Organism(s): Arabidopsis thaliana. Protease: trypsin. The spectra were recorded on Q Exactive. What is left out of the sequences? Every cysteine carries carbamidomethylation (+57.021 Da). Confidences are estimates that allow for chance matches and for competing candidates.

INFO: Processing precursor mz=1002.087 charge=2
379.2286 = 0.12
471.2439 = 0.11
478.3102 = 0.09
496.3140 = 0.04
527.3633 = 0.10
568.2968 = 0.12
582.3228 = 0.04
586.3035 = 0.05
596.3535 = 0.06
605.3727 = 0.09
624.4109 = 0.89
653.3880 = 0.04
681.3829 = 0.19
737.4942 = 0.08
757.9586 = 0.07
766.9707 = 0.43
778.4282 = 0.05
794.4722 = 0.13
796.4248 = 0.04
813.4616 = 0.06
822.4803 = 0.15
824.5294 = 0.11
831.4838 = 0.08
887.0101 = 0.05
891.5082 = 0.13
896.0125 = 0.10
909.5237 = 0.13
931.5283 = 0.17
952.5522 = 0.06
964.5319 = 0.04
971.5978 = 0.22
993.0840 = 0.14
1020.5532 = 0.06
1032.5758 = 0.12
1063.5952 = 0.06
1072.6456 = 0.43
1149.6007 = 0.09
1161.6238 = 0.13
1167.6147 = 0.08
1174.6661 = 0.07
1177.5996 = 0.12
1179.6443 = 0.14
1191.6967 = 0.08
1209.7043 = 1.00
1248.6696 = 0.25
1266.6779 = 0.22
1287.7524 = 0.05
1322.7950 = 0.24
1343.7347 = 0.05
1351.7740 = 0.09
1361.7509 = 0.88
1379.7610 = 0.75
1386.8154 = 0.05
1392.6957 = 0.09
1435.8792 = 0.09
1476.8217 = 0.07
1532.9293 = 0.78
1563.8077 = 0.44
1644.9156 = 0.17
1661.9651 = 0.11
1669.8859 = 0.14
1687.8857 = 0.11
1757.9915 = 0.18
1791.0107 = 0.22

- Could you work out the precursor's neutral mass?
  Multiplying (m/z − 1.00728) by 2 gives a neutral mass of 2002.159 Da.

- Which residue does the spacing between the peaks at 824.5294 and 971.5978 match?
  With a residue mass of 147.0684, phenylalanine (F) matches the gap of 147.0684.

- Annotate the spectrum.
  b4+ 471.2439
y5+ 527.3633
b5+ 568.2968
y11-H2O++ 596.3535
y6+ 624.4109
y12-NH3++ 653.3880
b6+ 681.3829
y7+ 737.4942
y14-H2O++ 757.9586
y14++ 766.9707
b14-H2O++ 778.4282
b7+ 794.4722
y15-H2O++ 822.4803
y8+ 824.5294
y15++ 831.4838
y16-H2O++ 887.0101
y16++ 896.0125
b8+ 931.5283
y17++ 952.5522
y9+ 971.5978
precursor-H2O++ 993.0840
b9+ 1032.5758
y10+ 1072.6456
b10-H2O+ 1161.6238
b10+ 1179.6443
y11-H2O+ 1191.6967
y11+ 1209.7043
b11-H2O+ 1248.6696
b11+ 1266.6779
y12+ 1322.7950
a12+ 1351.7740
b12-H2O+ 1361.7509
b12+ 1379.7610
y13+ 1435.8792
b13+ 1476.8217
y14+ 1532.9293
b15+ 1644.9156
y15+ 1661.9651
b16+ 1757.9915
y16+ 1791.0107

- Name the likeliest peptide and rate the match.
  1) VIEEPLIHTFSLPPALVK (0.99)

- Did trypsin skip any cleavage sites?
  Missed cleavages: none.

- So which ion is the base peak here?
  Peak at m/z 1209.7043, assigned y11+: the last 11 residues (HTFSLPPALVK), charge 1+.

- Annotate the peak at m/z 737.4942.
  The peak at m/z 737.4942 comes from y7+, that is, the last 7 residues (LPPALVK), charge 1+.